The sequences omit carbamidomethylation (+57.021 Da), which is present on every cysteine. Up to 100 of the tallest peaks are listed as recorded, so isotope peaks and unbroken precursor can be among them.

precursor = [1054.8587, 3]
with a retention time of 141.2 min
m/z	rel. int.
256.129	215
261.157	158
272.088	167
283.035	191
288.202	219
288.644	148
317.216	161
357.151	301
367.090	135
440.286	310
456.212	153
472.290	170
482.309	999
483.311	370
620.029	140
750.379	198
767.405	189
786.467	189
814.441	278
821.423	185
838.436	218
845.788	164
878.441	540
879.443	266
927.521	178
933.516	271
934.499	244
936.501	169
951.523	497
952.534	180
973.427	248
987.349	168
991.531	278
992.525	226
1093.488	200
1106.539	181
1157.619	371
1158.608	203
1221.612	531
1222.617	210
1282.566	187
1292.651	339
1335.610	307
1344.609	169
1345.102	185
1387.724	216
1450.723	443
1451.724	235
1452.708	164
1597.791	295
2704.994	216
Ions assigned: 288.202 is y2; 878.441 is y7; 991.531 is y8; 1221.612 is y10; 1292.651 is y11; 1450.723 is y13; 1597.791 is y14; 357.151 is b3; 767.405 is b7; 838.436 is b8; 951.523 is b9; 814.441 is y7-64; 927.521 is y8-64; 1157.619 is y10-64; 750.379 is b7-17; 821.423 is b8-17; 933.516 is b9-18; 934.499 is b9-17; 879.443 is y7 iso1; 952.534 is b9 iso1; 1222.617 is y10 iso1; 1451.724 is y13 iso1
Assignment: NNQPTLVAIPDSSVEFGTATEISQM(+15.99)DIIR [good, 90%]
Mods: oxidation on M25; Elemental formula: C135H220N36O49S; Calculated monoisotopic mass: 3161.5551 Da; Precursor error: -0.2 ppm; Matched intensity: 50%; Bond coverage: 11 of 28; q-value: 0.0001; Protein: Metalloendopeptidase (LOC115586110, A0A671XG76); Observed mass: 3161.554 Da; Residues the ladder does not order: N1-Q3, P4-V7, P10-E15, G17-T18, T20-E21, S23-I27, I28-R29

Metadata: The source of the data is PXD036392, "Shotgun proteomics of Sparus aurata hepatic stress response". This one is from Sparus aurata. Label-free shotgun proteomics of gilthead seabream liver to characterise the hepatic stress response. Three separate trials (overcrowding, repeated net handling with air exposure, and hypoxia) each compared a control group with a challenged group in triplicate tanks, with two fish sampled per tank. Conditions of this sample: material: liver; trial: overcrowding; time: 54 days. For digestion, trypsin was used. MS instrument: Q Exactive.